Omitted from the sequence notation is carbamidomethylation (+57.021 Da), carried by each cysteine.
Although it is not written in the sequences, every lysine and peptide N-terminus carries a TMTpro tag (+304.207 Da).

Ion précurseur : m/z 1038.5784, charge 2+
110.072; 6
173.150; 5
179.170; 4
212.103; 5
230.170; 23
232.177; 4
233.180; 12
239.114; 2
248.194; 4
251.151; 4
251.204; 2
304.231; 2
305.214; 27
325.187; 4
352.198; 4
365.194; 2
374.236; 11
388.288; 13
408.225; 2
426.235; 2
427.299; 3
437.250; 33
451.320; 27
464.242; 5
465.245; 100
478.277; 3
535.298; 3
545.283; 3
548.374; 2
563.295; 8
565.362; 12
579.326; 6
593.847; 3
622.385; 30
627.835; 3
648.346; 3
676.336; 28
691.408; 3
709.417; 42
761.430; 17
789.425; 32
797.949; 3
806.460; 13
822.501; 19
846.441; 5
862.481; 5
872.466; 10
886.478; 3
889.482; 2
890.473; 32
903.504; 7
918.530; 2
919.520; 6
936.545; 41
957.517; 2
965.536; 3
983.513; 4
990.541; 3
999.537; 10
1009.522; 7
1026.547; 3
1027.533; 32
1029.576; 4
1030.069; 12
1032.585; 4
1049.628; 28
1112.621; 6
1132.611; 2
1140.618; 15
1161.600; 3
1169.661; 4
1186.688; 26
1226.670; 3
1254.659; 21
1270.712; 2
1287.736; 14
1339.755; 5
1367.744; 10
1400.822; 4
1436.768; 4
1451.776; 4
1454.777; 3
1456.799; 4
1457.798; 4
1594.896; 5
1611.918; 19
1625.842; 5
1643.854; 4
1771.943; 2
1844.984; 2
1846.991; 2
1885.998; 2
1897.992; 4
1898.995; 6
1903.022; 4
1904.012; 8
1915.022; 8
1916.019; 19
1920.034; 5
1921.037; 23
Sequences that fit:
1) CPNLTHLNLSGNK, 99%
Chemical formula: C77[13C]14H152N22[15N]4O26S; Error: -1.0 ppm; Matched intensity: 76%; Bond coverage: 11 of 12; Species: Homo sapiens; Measured neutral mass: 2075.142 Da
Matched peaks:
- 110.072: imm. H
- 212.103: internal PN
- 239.114: internal TH
- 251.151: internal HL
- 305.214: intact tag
- 325.187: internal PNL
- 352.198: internal LTH
- 365.194: internal HLN
- 426.235: internal PNLT
- 437.250: a1
- 451.320: y1
- 465.245: b1
- 478.277: internal HLNL
- 563.295: internal PNLTH
- 565.362: y2
- 593.847: y8^2
- 622.385: y3
- 627.835: b8^2
- 648.346: a3
- 676.336: b3
- 691.408: y4-H2O
- 709.417: y4
- 761.430: a4
- 789.425: b4
- 797.949: y12-NH3^2
- 806.460: y12^2
- 822.501: y5
- 862.481: a5
- 872.466: b5-H2O
- 890.473: b5
- 918.530: y6-H2O
- 919.520: y6-NH3
- 936.545: y6
- 999.537: a6
- 1009.522: b6-H2O
- 1027.533: b6
- 1029.576: precursor-H2O^2
- 1030.069: precursor-NH3^2
- 1049.628: y7
- 1112.621: a7
- 1140.618: b7
- 1169.661: y8-NH3
- 1186.688: y8
- 1226.670: a8
- 1254.659: b8
- 1270.712: y9-NH3
- 1287.736: y9
- 1339.755: a9
- 1367.744: b9
- 1400.822: y10
- 1436.768: b10-H2O
- 1454.777: b10
- 1594.896: y12-NH3
- 1611.918: y12
- 1625.842: b12

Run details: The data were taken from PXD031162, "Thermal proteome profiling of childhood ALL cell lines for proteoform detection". The sample material stems from Homo sapiens. Experimental condition: material: cells; health: childhood B cell precursor acute lymphoblastic leukemia; extract: soluble protein after heat treatment; fraction: 56. Digested with trypsin. Fragmentation by HCD; spectra measured on Q Exactive HF.